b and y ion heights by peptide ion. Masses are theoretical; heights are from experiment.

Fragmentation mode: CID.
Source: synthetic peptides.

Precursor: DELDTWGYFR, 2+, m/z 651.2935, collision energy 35
245.077  0.39 b2
322.187  0.30 y2
358.161  0.20 b3
415.203  0.01 y6++
472.717  0.01 y7++
473.188  0.23 b4
485.251  0.23 y3
529.259  0.25 y8++
542.272  1.00 y4
574.235  0.39 b5
593.780  0.01 y9++
728.352  0.55 y5
760.315  0.42 b6
817.336  0.15 b7
829.399  0.50 y6
944.426  0.86 y7
980.400  0.24 b8
1057.510  0.57 y8
1127.468  0.13 b9

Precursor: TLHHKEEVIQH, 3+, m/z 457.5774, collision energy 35
142.571  0.01 y2++
156.077  0.12 y1
199.113  0.01 y3++
215.139  0.07 b2
245.132  0.01 b4++
248.648  0.02 y4++
284.135  0.03 y2
309.180  0.07 b5++
313.169  0.01 y5++
352.198  0.10 b3
373.701  0.10 b6++
377.690  0.01 y6++
397.219  0.09 y3
438.222  0.12 b7++
441.738  0.15 y7++
487.756  0.13 b8++
489.257  0.04 b4
496.288  0.08 y4
510.267  0.47 y8++
544.298  0.08 b9++
578.797  1.00 y9++
608.328  0.31 b10++
617.352  0.06 b5
625.330  0.07 y5
635.339  0.02 y10++
746.394  0.01 b6
754.373  0.05 y6
875.437  0.01 b7
882.468  0.03 y7
974.505  0.01 b8
1019.527  0.01 y8
1087.589  0.01 b9

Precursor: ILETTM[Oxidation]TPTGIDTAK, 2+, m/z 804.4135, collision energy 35
227.175  0.01 b2
319.198  0.10 y3
353.193  0.01 y7++
356.218  0.10 b3
401.719  0.01 y8++
434.225  0.52 y4
452.243  0.01 y9++
457.266  0.09 b4
525.760  0.05 y10++
547.309  0.06 y5
558.313  0.09 b5
576.284  0.06 y11++
604.330  0.22 y6
626.808  0.06 y12++
691.329  0.37 y13++
705.349  0.30 b6
705.378  0.30 y7
747.871  0.08 y14++
903.449  1.00 b8
903.478  1.00 y9
1004.497  0.05 b9
1050.514  0.64 y10
1061.518  0.03 b10
1151.561  0.34 y11
1174.602  0.31 b11
1252.609  0.47 y12
1289.629  0.11 b12
1381.651  0.22 y13
1390.677  0.05 b13
1461.714  0.08 b14
1494.736  0.01 y14

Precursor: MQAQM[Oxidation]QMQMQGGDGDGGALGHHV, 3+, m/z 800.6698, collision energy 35
255.145  0.08 y2
260.106  0.26 b2
317.177  0.11 y6++
331.143  0.20 b3
374.198  0.32 y8++
392.204  0.05 y3
449.226  0.31 y4
459.202  0.27 b4
460.223  0.52 y10++
517.736  0.18 y11++
546.247  0.19 y12++
562.310  0.23 y5
574.758  0.80 y13++
606.237  0.34 b5
633.347  0.31 y6
638.787  0.29 y14++
690.368  0.31 y7
704.307  0.95 y15++
734.296  0.45 b6
747.390  1.00 y8
768.336  0.78 y16++
833.857  0.40 y17++
862.417  0.15 y9
865.336  0.37 b7
897.886  0.37 y18++
919.438  0.51 y10
993.395  0.39 b8
1035.433  0.63 y20++
1073.432  0.16 b21++
1091.486  0.19 y12
1124.436  0.39 b9
1134.981  0.25 y22++
1141.962  0.17 b22++
1148.508  0.35 y13
1252.494  0.11 b10
1276.567  0.12 y14
1309.516  0.02 b11
1407.607  0.08 y15
1481.564  0.04 b13
1838.693  0.02 b18

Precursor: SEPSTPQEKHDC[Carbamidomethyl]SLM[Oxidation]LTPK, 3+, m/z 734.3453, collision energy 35
217.082  0.03 b2
244.166  0.04 y2
303.170  0.01 y5++
314.135  0.01 b3
345.213  0.01 y3
401.167  0.01 b4
403.228  0.01 y7++
458.297  0.02 y4
483.243  0.02 y8++
502.214  0.02 b5
540.757  0.01 y9++
561.265  0.02 b10++
599.267  0.03 b6
605.333  0.03 y5
609.286  0.05 y10++
618.778  0.05 b11++
673.334  0.06 y11++
698.794  0.14 b12++
718.417  0.04 y6
727.326  0.01 b7
737.855  0.01 y12++
742.310  0.01 b13++
801.884  0.01 y13++
805.449  0.02 y7
850.411  0.23 y14++
856.368  0.03 b8
872.369  0.02 b15++
900.935  0.08 y15++
928.911  0.02 b16++
944.451  0.10 y16++
965.479  0.04 y8
979.435  0.08 b17++
984.463  0.07 b9
992.977  1.00 y17++
1027.962  0.04 b18++
1057.498  0.01 y18++
1080.506  0.05 y9
1121.522  0.01 b10
1217.565  0.02 y10
1236.549  0.01 b11
1345.660  0.01 y11
1474.703  0.01 y12

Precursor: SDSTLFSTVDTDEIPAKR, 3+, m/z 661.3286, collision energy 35
203.066  0.03 b2
236.156  0.01 y4++
290.098  0.01 b3
292.698  0.01 y5++
303.214  0.01 y2
357.219  0.01 y6++
374.251  0.01 y3
391.146  0.01 b4
465.256  0.02 y8++
471.304  0.04 y4
504.230  0.09 b5
522.770  0.05 y9++
572.304  0.06 y10++
584.388  0.02 y5
622.828  0.08 y11++
651.298  0.04 b6
666.344  0.03 y12++
713.430  0.02 y6
738.330  0.01 b7
739.878  1.00 y13++
796.420  0.30 y14++
828.457  0.05 y7
839.378  0.01 b8
846.944  0.17 y15++
890.460  0.40 y16++
904.433  0.01 b17++
929.505  0.01 y8
938.447  0.01 b9
1044.532  0.01 y9
1053.474  0.01 b10
1143.600  0.01 y10
1154.521  0.01 b11
1244.648  0.01 y11
1398.591  0.01 b13

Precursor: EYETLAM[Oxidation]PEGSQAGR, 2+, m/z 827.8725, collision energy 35
232.140  0.01 y2
293.113  0.01 b2
303.178  0.02 y3
401.196  0.01 y8++
422.156  0.01 b3
431.236  0.02 y4
474.714  0.01 y9++
510.232  0.01 y10++
518.268  0.03 y5
523.203  0.02 b4
566.774  0.02 y11++
575.290  0.08 y6
617.298  0.04 y12++
636.288  0.07 b5
681.820  0.06 y13++
704.332  0.02 y7
707.325  0.12 b6
763.351  0.01 y14++
801.385  1.00 y8
854.360  0.26 b7
948.420  0.30 y9
951.413  0.01 b8
1019.457  0.34 y10
1080.455  0.03 b9
1132.542  0.05 y11
1137.477  0.02 b10
1224.509  0.01 b11
1233.589  0.06 y12
1352.568  0.02 b12
1362.632  0.01 y13
1423.605  0.02 b13
1480.626  0.01 b14

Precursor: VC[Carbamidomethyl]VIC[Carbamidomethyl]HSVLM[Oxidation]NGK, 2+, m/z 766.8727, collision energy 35
260.106  0.19 b2
318.177  0.12 y3
339.186  0.02 y6++
359.175  0.23 b3
382.702  0.01 y7++
385.178  0.03 b6++
451.232  0.05 y8++
465.213  0.30 y4
472.259  0.18 b4
478.228  0.02 b8++
531.247  0.04 y9++
534.770  0.09 b9++
578.297  0.26 y5
587.789  0.12 y10++
608.288  0.03 b10++
632.289  0.12 b5
637.323  0.28 y11++
665.309  0.03 b11++
677.365  0.18 y6
693.820  0.10 b12++
717.339  0.24 y12++
769.348  0.03 b6
856.380  0.12 b7
901.456  0.41 y8
955.449  0.26 b8
1061.487  1.00 y9
1068.533  0.37 b9
1174.571  0.32 y10
1215.568  0.16 b10
1273.639  0.13 y11
1329.611  0.13 b11
1386.633  0.06 b12

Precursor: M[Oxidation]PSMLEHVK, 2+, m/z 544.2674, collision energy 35
245.095  0.10 b2
246.181  0.04 y2
313.187  0.01 y5++
332.127  0.04 b3
383.240  0.07 y3
421.680  0.05 b7++
422.223  0.11 y7++
463.168  0.04 b4
470.750  0.10 y8++
471.215  0.10 b8++
512.283  1.00 y4
576.252  0.04 b5
625.367  0.11 y5
705.295  0.04 b6
756.407  0.14 y6
842.354  0.08 b7
843.439  0.23 y7
940.492  0.08 y8
941.422  0.12 b8

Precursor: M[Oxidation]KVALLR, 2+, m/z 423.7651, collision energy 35
175.119  0.11 y1
276.138  0.29 b2
280.167  0.01 b5++
286.200  0.01 y5++
288.203  0.11 y2
336.709  0.02 b6++
350.247  0.04 y6++
375.206  0.39 b3
401.287  1.00 y3
446.243  0.06 b4
472.324  0.80 y4
559.327  0.04 b5
571.393  0.98 y5
672.411  0.10 b6
699.488  0.07 y6

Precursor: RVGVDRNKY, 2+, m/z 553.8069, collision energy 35
182.081  0.01 y1
256.177  0.01 b2
290.664  0.01 y4++
310.176  0.01 y2
313.198  0.01 b3
342.201  0.06 b6++
348.177  0.01 y5++
399.222  0.11 b7++
412.267  0.02 b4
424.219  0.02 y3
426.222  0.01 y7++
463.270  1.00 b8++
475.756  0.03 y8++
527.294  0.29 b5
580.320  0.22 y4
683.395  0.03 b6
695.347  0.01 y5
794.416  0.01 y6
797.438  0.01 b7
851.437  0.02 y7
950.505  0.03 y8

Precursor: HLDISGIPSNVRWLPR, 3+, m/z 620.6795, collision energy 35
175.119  0.01 y1
240.134  0.01 b4++
251.150  0.10 b2
272.172  0.01 y2
286.171  0.01 y4++
312.161  0.01 b6++
364.222  0.01 y5++
366.177  0.04 b3
368.703  0.01 b7++
385.256  0.01 y3
413.756  0.01 y6++
417.229  0.01 b8++
479.261  0.05 b4
514.293  0.02 y8++
517.767  0.01 b10++
562.820  0.06 y9++
566.293  0.02 b5
567.301  0.01 b11++
571.335  0.02 y4
645.352  0.02 b12++
647.873  0.10 y11++
691.389  0.30 y12++
727.436  0.01 y5
736.399  0.03 b7
738.391  0.02 b13++
747.931  0.30 y13++
805.444  1.00 y14++
826.505  0.02 y6
833.452  0.01 b8
843.460  0.01 b15++
861.986  0.28 y15++
920.484  0.01 b9
940.548  0.16 y7
1027.580  0.01 y8
1034.526  0.01 b10
1124.632  0.01 y9
1133.595  0.01 b11
1289.696  0.01 b12

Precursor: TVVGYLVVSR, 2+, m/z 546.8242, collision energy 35
175.119  0.02 y1
201.123  0.26 b2
262.151  0.14 y2
287.190  0.01 y5++
300.192  0.10 b3
357.213  0.04 b4
361.219  0.23 y3
368.721  0.01 y6++
397.232  0.01 y7++
446.766  0.43 y8++
460.288  0.28 y4
496.300  0.01 y9++
520.277  0.09 b5
573.372  0.27 y5
633.361  0.10 b6
732.429  0.09 b7
736.435  0.14 y6
793.457  0.44 y7
831.497  0.06 b8
892.525  1.00 y8
918.529  0.02 b9
991.594  0.01 y9